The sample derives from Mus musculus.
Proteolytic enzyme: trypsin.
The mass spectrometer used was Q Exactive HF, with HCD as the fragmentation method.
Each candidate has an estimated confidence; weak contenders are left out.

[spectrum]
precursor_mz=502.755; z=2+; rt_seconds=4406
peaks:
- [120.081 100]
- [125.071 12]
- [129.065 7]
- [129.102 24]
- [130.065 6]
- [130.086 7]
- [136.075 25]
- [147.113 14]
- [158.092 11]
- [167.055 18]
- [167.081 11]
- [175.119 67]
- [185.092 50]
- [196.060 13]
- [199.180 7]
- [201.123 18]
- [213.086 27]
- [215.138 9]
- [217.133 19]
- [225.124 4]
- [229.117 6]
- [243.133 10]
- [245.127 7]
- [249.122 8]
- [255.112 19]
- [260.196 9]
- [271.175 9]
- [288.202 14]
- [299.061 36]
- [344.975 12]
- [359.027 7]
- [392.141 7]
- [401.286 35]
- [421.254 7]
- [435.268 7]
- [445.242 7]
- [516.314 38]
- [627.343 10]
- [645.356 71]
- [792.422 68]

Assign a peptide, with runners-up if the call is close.
DPFEDLLR - confident, 99%

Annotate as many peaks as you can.
y1 at 175.119 | y2 at 288.202 | y3 at 401.286 | y4 at 516.314 | y5 at 645.356 | y6 at 792.422 | y7^2+ at 445.242 | b2 at 213.086 | y1-NH3 at 158.092 | y2-NH3 at 271.175 | y5-H2O at 627.343 | a2 at 185.092 | internal DL-CO at 201.123 | internal PF-CO at 217.133 | internal DL at 229.117 | internal PF at 245.127 | internal FED at 392.141 | Imm-F at 120.081